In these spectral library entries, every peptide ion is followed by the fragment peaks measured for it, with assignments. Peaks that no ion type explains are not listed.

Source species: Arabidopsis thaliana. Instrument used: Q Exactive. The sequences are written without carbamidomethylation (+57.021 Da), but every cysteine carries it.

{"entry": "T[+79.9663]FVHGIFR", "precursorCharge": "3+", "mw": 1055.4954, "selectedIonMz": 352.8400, "mzs": [86.097, 110.071, 112.087, 120.081, 175.118, 305.159, 315.178, 322.187, 492.291, 629.349], "intensities": [85, 91, 10, 43, 42, 9, 25, 36, 100, 49], "label": ["imm. L/I", "imm. H", "imm. R-NH3", "imm. F", "y1", "y2-NH3", "y5++", "y2", "y4", "y5"]}
Confidence: 99%